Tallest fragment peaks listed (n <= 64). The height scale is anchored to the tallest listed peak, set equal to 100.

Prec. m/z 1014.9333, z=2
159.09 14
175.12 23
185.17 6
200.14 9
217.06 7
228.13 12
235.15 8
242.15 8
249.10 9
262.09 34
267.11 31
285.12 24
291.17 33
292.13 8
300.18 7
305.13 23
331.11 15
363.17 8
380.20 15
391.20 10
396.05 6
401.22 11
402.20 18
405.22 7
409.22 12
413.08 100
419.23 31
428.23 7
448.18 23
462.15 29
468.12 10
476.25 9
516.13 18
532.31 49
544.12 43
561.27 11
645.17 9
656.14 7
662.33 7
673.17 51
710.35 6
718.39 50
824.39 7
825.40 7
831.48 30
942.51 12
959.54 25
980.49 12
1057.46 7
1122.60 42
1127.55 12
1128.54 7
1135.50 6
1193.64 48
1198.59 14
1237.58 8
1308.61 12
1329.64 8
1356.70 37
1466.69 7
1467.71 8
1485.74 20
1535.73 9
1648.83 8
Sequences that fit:
- M(+15.99)NC(+47.98)MEYAYQLWLQGSK (probable, 90%)
Formula: C87H129N21O29S3 | Precursor error: +4.6 ppm | Explained intensity: 63% | Observed mass: 2027.852 Da | Order not fixed by the main ion series: M1-N2, G14-K16
Peak identities:
159.09 14 W immonium
175.12 23 ?
185.17 6 ?
200.14 9 ?
217.06 7 ?
228.13 12 ?
235.15 8 ?
242.15 8 int(QL)
249.10 9 ?
262.09 34 b2+
267.11 31 ?
285.12 24 ?
291.17 33 y3+
292.13 8 int(YQ)
300.18 7 ?
305.13 23 ?
331.11 15 ?
363.17 8 int(AYQ)
380.20 15 ?
391.20 10 ?
396.05 6 b3-NH3+
401.22 11 y4-H2O+
402.20 18 y4-NH3+
405.22 7 int(YQL)
409.22 12 ?
413.08 100 b3+
419.23 31 y4+
428.23 7 int(QLW)
448.18 23 ?
462.15 29 ?
468.12 10 ?
476.25 9 int(AYQL)
516.13 18 a4+
532.31 49 y5+
544.12 43 b4+
561.27 11 ?
645.17 9 a5+
656.14 7 b5-NH3+
662.33 7 ?
673.17 51 b5+
710.35 6 ?
718.39 50 y6+
824.39 7 ?
825.40 7 ?
831.48 30 y7+
942.51 12 y8-NH3+
959.54 25 y8+
980.49 12 ?
1057.46 7 ?
1122.60 42 y9+
1127.55 12 ?
1128.54 7 ?
1135.50 6 ?
1193.64 48 y10+
1198.59 14 ?
1237.58 8 ?
1308.61 12 ?
1329.64 8 ?
1356.70 37 y11+
1466.69 7 ?
1467.71 8 ?
1485.74 20 y12+
1535.73 9 ?
1648.83 8 ?

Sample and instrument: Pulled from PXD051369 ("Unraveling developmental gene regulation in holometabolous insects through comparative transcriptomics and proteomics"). The analysed material came from Bombyx mori. Experimental condition: material: whole animal; time: pupa, day 3 post-pupation; stage: pupa. Digestion enzyme: trypsin. Data were collected with HCD fragmentation on Orbitrap Exploris 480.